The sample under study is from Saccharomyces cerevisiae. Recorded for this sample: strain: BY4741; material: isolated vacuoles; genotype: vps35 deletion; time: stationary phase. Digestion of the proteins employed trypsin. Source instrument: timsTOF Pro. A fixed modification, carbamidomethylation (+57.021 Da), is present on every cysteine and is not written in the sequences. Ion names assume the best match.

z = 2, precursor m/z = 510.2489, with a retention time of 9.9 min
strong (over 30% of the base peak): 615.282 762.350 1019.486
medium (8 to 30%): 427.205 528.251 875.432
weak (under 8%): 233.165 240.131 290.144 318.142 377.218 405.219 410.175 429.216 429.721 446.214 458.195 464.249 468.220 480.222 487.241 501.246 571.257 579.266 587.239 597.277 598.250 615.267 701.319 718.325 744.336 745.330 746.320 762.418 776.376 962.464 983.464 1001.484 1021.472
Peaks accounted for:
* 240.131 = b3-H2O
* 290.144 = y2
* 410.175 = y3-NH3
* 427.205 = y3
* 429.216 = y7-H2O++
* 501.246 = precursor-H2O++
* 528.251 = y4
* 597.277 = y5-H2O
* 598.250 = y5-NH3
* 615.282 = y5
* 744.336 = y6-H2O
* 745.330 = y6-NH3
* 762.350 = y6
* 875.432 = y7
* 962.464 = y8
* 1019.486 = precursor
Rank 1: GSIFSTHDR
Probability correct: 99%
Calculated monoisotopic mass: 1018.4832 Da
Backbone bonds with an ion: 7 of 8
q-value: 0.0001
Species: Saccharomyces cerevisiae
Observed mass: 1018.483 Da